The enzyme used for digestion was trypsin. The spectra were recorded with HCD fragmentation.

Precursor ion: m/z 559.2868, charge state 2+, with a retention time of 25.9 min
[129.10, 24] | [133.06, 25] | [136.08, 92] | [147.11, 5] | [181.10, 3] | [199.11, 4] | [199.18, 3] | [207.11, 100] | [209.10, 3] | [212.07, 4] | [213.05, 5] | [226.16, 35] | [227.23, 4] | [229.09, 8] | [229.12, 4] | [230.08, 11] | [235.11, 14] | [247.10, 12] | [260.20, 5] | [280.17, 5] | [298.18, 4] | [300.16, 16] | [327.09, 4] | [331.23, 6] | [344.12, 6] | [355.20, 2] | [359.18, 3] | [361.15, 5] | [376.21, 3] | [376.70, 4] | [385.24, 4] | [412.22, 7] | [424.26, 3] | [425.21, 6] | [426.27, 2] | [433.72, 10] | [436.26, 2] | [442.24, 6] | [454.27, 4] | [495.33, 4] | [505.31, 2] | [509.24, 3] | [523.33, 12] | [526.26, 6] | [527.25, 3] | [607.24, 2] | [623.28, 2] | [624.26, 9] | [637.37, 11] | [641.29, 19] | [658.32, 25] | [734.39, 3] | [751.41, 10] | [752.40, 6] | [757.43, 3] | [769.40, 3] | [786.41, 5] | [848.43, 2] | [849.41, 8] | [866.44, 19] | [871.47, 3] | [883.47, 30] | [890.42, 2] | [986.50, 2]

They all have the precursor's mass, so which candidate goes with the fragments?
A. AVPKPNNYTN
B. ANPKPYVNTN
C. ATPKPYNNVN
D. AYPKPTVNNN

Select D (AYPKPTVNNN).

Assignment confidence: near certain
Fragment ions:
133.06 → y(1)
247.10 → y(2)
361.15 → y(3)
658.32 → y(6)
786.41 → y(7)
883.47 → y(8)
442.24 → y(8)²⁺
235.11 → b(2)
757.43 → b(7)
871.47 → b(8)
229.09 → y(2)-H2O
230.08 → y(2)-NH3
344.12 → y(3)-NH3
641.29 → y(6)-NH3
866.44 → y(8)-NH3
433.72 → y(8)-NH3²⁺
207.11 → a(2)
181.10 → int. PT-H2O
199.11 → int. PT
226.16 → int. PK
280.17 → int. PTV-H2O
298.18 → int. PTV
412.22 → int. PTVN
424.26 → int. PKPT
426.27 → int. KPTV
523.33 → int. PKPTV
526.26 → int. PTVNN
637.37 → int. PKPTVN
136.08 → immonium Y